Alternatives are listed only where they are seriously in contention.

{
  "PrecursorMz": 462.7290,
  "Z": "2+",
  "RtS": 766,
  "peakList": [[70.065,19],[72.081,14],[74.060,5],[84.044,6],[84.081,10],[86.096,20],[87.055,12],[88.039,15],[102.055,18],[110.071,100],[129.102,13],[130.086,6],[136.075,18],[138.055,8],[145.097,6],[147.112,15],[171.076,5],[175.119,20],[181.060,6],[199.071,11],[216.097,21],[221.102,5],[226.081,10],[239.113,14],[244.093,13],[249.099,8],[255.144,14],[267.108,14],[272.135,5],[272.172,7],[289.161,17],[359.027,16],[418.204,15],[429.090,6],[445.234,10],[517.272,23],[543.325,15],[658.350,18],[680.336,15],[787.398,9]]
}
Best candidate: HEDSAIPR (prob. 0.99)
Chemical formula: C38H61N13O14
Explained intensity: 53%
Backbone bonds with an ion: 5 of 7
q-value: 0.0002
Source protein: Cell division cycle 5-like protein (CDC5L, Q99459)
Precursor neutral mass: 923.443 Da
Interpreted peaks: 110.071 [H immonium], 86.096 [L/I immonium], 175.119 [y1], 70.065 [P immonium], 658.350 [y6], 102.055 [E immonium], 88.039 [D immonium], 543.325 [y5], 267.108 [b2], 255.144 [y2-NH3], 239.113 [a2], 226.081 [b4-H2O 2+], 787.398 [y7], 249.099 [b2-H2O], 272.172 [y2], 84.044 [E-H2O immonium]

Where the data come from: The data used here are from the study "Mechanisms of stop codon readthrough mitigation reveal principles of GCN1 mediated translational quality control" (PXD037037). The study covers Caenorhabditis elegans and Homo sapiens. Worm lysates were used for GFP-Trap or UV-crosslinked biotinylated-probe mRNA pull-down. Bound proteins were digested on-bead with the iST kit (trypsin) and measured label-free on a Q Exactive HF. Digestion was done with trypsin. The mass spectrometer used was Q Exactive HF, with HCD as the fragmentation method.